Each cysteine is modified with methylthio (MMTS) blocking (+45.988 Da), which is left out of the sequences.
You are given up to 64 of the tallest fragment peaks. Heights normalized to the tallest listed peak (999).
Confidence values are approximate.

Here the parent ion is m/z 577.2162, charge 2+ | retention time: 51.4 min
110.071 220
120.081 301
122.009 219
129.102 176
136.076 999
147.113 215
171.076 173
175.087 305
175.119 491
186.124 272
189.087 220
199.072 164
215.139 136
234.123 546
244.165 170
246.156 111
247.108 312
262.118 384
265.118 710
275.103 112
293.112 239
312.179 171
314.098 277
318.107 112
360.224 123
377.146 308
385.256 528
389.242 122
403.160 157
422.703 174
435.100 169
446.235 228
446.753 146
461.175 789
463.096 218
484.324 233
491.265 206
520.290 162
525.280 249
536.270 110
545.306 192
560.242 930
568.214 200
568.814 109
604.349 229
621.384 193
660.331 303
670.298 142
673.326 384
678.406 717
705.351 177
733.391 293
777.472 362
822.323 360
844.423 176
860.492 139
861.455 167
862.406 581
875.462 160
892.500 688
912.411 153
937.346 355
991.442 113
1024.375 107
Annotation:
110.07,imm H
175.12,y1
189.09,a2
199.07,b2-H2O
312.18,y2
314.10,b3-H2O
461.18,y3
463.10,b4-H2O
560.24,y4
568.21,precursor-H2O^2
673.33,y5
822.32,y6
937.35,y7
1024.38,y8
Match: ESDCLVCHR
Reliability: confident
Protein: Receptor protein-tyrosine kinase (Egfr, A0ABK0LZB0)
Residues whose order the peaks leave open: none
Likely also present: NFDVGHVPIR (2+, m/z 577.31): b2 262.12, b3 377.15, y3 385.26, y4 484.32, y5 621.38, b6 670.30, y6 678.41, y7 777.47, y8 892.50

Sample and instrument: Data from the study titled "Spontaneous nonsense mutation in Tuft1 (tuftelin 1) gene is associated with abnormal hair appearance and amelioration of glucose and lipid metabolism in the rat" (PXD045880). Species of origin: Rattus norvegicus. Sample conditions: strain: BXH6 recombinant inbred; material: liver; genotype: Tuft1 nonsense mutant. Cleaved with trypsin. Fragmentation was carried out by HCD, with Orbitrap Exploris 480 as the instrument.